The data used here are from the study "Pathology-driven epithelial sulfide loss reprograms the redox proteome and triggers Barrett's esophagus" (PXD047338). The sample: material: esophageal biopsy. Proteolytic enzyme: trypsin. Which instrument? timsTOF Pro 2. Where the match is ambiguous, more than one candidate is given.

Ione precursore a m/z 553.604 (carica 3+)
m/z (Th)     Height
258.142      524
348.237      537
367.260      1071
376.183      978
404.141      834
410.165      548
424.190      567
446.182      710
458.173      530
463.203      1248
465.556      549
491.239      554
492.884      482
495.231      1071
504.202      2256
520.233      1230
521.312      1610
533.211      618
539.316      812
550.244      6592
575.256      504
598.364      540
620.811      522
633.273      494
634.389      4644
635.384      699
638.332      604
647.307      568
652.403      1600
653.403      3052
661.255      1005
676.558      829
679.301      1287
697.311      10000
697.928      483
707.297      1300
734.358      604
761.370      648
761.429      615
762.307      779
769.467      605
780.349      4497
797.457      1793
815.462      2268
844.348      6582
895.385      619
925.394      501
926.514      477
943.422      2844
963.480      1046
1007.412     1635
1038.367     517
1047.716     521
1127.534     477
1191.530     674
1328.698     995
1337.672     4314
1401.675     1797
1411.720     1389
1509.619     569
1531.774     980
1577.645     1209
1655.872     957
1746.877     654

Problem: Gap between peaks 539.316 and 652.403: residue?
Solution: A residue mass of 113.084, that of leucine or isoleucine (L/I), matches the observed gap of 113.087.

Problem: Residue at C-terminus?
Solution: K = lysine.

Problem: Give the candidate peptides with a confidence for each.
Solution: EKPLALYM(ox)FSSNDK (0.99)

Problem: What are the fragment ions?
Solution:
258.14	b2
376.18	y3
404.14	internal SSND
424.19	internal LYM(ox)
446.18	y4-NH3
458.17	internal YM(ox)F
504.20	y8++
521.31	b5-H2O
533.21	y5-NH3
539.32	b5
550.24	y5
634.39	b6-H2O
652.40	b6
679.30	y6-H2O
697.31	y6
780.35	y7-CH4SO
797.46	b7-H2O
815.46	b7
844.35	y7
1007.41	y8
1127.53	y10-CH4SO
1191.53	y10
1337.67	y12-CH4SO
1401.68	y12

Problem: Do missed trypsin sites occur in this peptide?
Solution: There are none.

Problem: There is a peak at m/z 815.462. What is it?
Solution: Identity of m/z 815.462: b7 - the first 7 residues (EKPLALY), charge 1+.

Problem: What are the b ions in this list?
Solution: b2, b5, b6 and b7.

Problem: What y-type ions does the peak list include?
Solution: y3, y5, y6, y7, y8, y10 and y12.